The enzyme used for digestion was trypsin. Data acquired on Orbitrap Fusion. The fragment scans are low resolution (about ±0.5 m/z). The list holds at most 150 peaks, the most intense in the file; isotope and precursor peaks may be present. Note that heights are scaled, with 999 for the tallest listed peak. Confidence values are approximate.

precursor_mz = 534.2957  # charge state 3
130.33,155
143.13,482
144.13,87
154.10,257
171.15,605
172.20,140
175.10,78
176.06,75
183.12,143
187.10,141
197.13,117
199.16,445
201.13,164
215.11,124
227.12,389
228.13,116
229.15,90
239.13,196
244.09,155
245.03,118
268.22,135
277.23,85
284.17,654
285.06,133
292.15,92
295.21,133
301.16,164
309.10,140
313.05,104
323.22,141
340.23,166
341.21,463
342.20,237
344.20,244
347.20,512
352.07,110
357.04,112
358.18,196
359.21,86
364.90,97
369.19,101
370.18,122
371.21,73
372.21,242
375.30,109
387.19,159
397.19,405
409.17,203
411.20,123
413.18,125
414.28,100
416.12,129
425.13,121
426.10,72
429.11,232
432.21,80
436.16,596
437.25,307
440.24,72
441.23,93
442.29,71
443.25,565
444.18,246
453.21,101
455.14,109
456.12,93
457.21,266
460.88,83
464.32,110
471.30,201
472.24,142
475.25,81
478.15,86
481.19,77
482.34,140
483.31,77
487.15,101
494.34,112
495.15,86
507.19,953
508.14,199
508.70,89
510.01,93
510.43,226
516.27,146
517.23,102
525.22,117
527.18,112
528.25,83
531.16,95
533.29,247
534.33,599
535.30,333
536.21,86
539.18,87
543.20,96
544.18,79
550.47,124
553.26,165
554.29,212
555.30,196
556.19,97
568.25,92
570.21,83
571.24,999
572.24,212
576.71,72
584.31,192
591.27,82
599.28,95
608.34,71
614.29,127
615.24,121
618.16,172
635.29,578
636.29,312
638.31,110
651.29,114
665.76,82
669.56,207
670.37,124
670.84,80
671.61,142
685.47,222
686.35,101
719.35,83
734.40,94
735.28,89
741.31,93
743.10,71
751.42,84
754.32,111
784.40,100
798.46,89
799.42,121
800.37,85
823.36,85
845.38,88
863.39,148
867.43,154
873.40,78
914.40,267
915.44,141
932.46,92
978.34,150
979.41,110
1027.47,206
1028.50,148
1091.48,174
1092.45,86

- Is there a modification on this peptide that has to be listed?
  Yes. Reportable: oxidation on M13.

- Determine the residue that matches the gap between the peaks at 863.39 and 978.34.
  The gap equals 114.95 and corresponds to aspartate (D), which has a residue mass of 115.03.

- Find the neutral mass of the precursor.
  The value is 1599.865 Da, the product of (m/z − 1.00728) and 3.

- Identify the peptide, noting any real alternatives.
  - GILLILDEVQAGM[Oxidation]GR: 99%

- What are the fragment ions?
  a2 143.13
b2 171.15
y1 175.10
b4++ 199.16
y2-NH3 215.11
b3 284.17
b4 397.19
y8++ 432.21
y4 436.16
y5 507.19
y5 13C 508.14
b5 510.43
y6 635.29
y6 13C 636.29
b13++ 685.47
y7 734.40
y8 863.39
b8 867.43
y9 978.34
y9 13C 979.41
y10 1091.48
y10 13C 1092.45